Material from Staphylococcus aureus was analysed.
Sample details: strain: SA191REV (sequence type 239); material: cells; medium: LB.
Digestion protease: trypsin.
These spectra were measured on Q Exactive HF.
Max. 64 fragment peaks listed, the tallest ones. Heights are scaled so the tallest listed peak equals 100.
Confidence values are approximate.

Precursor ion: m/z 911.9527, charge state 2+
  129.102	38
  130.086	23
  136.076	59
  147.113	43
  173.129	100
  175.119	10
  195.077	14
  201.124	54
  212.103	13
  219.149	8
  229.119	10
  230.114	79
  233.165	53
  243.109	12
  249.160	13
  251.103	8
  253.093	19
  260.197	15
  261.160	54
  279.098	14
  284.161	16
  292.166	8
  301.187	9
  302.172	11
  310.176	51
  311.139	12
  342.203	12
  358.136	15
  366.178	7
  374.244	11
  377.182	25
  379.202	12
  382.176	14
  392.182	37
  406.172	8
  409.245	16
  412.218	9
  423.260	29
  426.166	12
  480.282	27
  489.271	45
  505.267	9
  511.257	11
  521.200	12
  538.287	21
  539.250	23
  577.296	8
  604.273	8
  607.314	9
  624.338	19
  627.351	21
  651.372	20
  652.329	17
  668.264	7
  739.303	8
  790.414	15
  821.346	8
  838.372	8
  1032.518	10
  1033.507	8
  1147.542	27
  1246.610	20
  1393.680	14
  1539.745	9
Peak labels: 147.113: y1 +K; 310.176: y2 +Y; 409.245: y3 +V; 480.282: y4 +A; 627.351: y5 +F; 790.414: y6 +Y; 1032.518: y8 +NQ; 1147.542: y9 +D; 1246.610: y10 +V; 1393.680: y11 +F; 201.124: b2 +TV; 302.172: b3 +T; 577.296: b5 +QF; 129.102: y1-18; 130.086: y1-17; 292.166: y2-18; 284.161: b3-18; 412.218: b4-18; 173.129: a2; 358.136: DNQ internal; 377.182: TQF internal; 382.176: YFA internal; 406.172: NQY internal; 521.200: DNQY internal; 136.076: Y immonium
Proposed sequence: TVTQFVDNQYFAVYK 99%
Mods: none | Calculated monoisotopic mass: 1821.8938 Da | Precursor mass error: -1.6 ppm | Share of listed intensity explained: 48% | Bonds covered: 12 of 14 | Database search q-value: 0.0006 | Specificity: one end was not made by the enzyme